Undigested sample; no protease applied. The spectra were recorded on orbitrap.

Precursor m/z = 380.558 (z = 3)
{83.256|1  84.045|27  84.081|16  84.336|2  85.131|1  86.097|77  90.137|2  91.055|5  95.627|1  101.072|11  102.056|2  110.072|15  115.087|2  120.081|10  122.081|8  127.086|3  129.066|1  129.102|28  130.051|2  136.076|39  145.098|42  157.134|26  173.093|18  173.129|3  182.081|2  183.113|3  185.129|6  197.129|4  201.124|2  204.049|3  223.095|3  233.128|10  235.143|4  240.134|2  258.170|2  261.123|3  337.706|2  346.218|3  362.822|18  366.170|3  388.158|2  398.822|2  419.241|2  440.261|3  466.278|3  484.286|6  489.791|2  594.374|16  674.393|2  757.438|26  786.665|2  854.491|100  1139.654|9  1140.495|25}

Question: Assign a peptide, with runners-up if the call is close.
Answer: TAIPYKRKY
Estimated probability: 0.99

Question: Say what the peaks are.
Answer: y1 at 182.081, y3 at 466.278, y4 at 594.374, y5 at 757.438, y6 at 854.491, y7 2+ at 484.286, b2 at 173.093, b6 at 674.393, y6-NH3 2+ at 419.241, a2 at 145.098, precursor at 1139.654, internal-AI-CO at 157.134, internal-AI at 185.129, internal-PY-CO at 233.128, internal-PY at 261.123, immonium K-NH3 at 84.081, immonium L/I at 86.097, immonium Y at 136.076

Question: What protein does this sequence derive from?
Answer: CD302 antigen (CD302, Q8IX05), residues 155 to 163.

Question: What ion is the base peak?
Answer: The ion observed at m/z 854.491 is y6. It represents the last 6 residues (PYKRKY), charge 1+.